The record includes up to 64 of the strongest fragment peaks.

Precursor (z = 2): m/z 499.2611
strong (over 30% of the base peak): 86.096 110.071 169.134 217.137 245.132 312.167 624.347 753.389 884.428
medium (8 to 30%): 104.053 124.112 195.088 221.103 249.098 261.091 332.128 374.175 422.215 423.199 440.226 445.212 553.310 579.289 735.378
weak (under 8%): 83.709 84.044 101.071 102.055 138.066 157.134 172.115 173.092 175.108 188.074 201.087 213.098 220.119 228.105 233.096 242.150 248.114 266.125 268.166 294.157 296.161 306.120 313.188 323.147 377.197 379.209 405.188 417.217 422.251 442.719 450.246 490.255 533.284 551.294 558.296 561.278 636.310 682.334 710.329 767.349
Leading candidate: IMEAIQHGV
Reliability: 99%
Calculated monoisotopic mass: 996.5063 Da
Precursor error: +1.4 ppm
Explained intensity: 78%
Backbone bonds with an ion: 7 of 8
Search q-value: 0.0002
From protein: UDP-glucuronosyltransferase 3A2 (UGT3A2, Q3SY77)
Protein positions: 375-383
Taxon: Homo sapiens
Measured neutral mass: 996.508 Da
What each peak is:
- 753.389: y7
- 86.096: imm. L/I
- 217.137: a2
- 312.167: y3
- 245.132: b2
- 110.071: imm. H
- 624.347: y6
- 884.428: y8
- 440.226: y4
- 104.053: imm. M
- 553.310: y5
- 735.378: y7-H2O
- 261.091: internal ME
- 423.199: y4-NH3
- 332.128: internal MEA
- 374.175: b3
- 445.212: b4
- 195.088: internal HG
- 422.215: y4-H2O
- 201.087: internal EA
- 442.719: y8++
- 233.096: internal ME-CO
- 558.296: b5
- 101.071: imm. Q
- 490.255: prec-H2O++
- 266.125: internal QH
- 84.044: imm. E-H2O
- 242.150: internal IQ
- 379.209: internal IQH
- 450.246: internal AIQH
- 417.217: a4
- 294.157: y3-H2O
- 173.092: internal EA-CO
- 377.197: y7++
- 175.108: y2
- 323.147: internal QHG
- 313.188: internal AIQ
- 102.055: imm. E

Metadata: Sample from Homo sapiens. Recorded for this sample: run type: fraction series; strain: SK-N-MC expressing HLA-A*02:01; material: cells; health: Ewing sarcoma; treatment: interferon gamma; dose: 100 IU/mL; time: 24 h; extract: HLA class I peptides (bb7.2 immunoprecipitation); fraction: 5. The spectra come from peptides that were not subjected to protease digestion. For these measurements the instrument was Orbitrap Fusion and fragmentation was done by HCD.